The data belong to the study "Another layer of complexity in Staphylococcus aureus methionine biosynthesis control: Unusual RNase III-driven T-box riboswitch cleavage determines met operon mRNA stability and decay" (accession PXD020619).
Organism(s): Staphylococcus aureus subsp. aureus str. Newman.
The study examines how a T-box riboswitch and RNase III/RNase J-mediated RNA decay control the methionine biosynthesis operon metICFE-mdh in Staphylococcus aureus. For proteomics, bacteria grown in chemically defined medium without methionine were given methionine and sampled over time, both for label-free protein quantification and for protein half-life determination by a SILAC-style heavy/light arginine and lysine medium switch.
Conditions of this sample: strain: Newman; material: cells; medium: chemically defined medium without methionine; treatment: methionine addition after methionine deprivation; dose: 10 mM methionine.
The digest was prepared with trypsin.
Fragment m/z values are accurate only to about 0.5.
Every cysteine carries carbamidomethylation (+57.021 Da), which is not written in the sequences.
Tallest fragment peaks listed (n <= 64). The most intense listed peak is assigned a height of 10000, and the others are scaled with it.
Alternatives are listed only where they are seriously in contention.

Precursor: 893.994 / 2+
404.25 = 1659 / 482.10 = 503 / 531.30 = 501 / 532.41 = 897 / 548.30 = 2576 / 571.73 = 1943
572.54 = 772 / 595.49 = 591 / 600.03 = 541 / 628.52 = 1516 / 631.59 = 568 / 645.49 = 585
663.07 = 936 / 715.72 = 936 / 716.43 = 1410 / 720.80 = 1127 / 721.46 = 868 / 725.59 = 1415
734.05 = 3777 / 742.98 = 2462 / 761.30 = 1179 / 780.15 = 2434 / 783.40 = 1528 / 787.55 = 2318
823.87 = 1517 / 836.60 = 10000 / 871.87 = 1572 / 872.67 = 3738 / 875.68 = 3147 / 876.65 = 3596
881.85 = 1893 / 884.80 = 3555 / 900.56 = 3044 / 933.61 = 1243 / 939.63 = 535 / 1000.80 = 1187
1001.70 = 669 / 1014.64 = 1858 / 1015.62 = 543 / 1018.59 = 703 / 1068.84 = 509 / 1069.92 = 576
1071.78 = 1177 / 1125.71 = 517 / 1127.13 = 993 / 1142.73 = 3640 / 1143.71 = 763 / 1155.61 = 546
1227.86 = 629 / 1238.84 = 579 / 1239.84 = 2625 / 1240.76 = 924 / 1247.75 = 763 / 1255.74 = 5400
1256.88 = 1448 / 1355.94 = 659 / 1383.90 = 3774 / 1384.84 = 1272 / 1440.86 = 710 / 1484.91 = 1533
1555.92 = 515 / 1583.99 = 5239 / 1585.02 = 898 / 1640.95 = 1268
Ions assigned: 404.25 y(4); 532.41 y(5); 1000.80 y(9); 1071.78 y(10); 1142.73 y(11); 1239.84 y(12); 780.15 y(14) 2+; 836.60 y(15) 2+; 548.30 b(4); 716.43 b(6); 787.55 b(7); 900.56 b(8); 1014.64 b(9); 1255.74 b(11); 1383.90 b(12); 1484.91 b(13); 742.98 b(13) 2+; 1583.99 b(14); 1640.95 b(15); 531.30 b(4)-NH3; 1238.84 b(11)-NH3; 1227.86 a(11); 1355.94 a(12); 1555.92 a(14); 884.80 precursor-H2O 2+; 1001.70 y(9) 13C; 1015.62 b(9) 13C; 1143.71 y(11) 13C; 1240.76 y(12) 13C; 1256.88 b(11) 13C; 1384.84 b(12) 13C; 1585.02 b(14) 13C
Best candidate: DIYRPAAINQLQTVGK (0.99)
Chemical formula: C79H131N23O24
Monoisotopic mass: 1785.9737 Da
Matched intensity: 62%
Backbone bonds with an ion: 13 of 15
Peptide ends: one end was not made by the enzyme
Residues whose order the peaks leave open: Y3-R4, Q10-L11